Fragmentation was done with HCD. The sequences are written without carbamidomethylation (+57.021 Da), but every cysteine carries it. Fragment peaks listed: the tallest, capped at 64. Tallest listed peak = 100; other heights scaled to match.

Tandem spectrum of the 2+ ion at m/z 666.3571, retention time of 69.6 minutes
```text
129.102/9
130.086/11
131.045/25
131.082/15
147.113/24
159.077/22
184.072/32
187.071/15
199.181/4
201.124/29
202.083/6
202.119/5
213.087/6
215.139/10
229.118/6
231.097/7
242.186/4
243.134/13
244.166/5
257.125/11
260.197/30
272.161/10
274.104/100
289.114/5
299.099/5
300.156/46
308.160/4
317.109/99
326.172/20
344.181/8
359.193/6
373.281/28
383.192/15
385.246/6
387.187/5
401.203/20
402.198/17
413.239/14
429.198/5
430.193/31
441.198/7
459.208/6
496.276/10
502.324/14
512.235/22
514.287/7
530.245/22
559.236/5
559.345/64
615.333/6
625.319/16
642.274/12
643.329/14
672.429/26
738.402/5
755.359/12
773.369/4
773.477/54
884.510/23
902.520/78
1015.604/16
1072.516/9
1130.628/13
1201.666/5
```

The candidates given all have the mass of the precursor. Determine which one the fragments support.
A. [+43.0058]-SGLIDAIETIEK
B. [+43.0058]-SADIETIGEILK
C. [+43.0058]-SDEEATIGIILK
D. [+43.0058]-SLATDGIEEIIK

Best fit: B
Count the b and y ions that match: 3 for A, 18 for B, 6 for C and 7 for D.

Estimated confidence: firm, 99%
Peak annotations:
ion	m/z
y(1)	147.113
y(2)	260.197
y(3)	373.281
y(4)	502.324
y(5)	559.345
y(6)	672.429
y(7)	773.477
y(8)	902.520
y(9)	1015.604
y(10)	1130.628
y(11)	1201.666
b(1)	131.045
b(2)	202.083
b(3)	317.109
b(4)	430.193
b(5)	559.236
b(7)	773.369
b(10)	1072.516
y(1)-H2O	129.102
y(1)-NH3	130.086
y(2)-H2O	242.186
y(8)-H2O	884.510
b(2)-H2O	184.072
b(3)-H2O	299.099
b(6)-H2O	642.274
b(7)-H2O	755.359
a(3)	289.114
a(4)	402.198
internal AD-CO	159.077
internal AD	187.071
internal DI-CO	201.124
internal ET-H2O	213.087
internal TI	215.139
internal DI	229.118
internal ET	231.097
internal IE	243.134
internal TIG	272.161
internal ADI	300.156
internal IET-H2O	326.172
internal IET	344.181
internal ETIG	401.203
internal IGEI	413.239
internal ADIE	429.198
internal DIET	459.208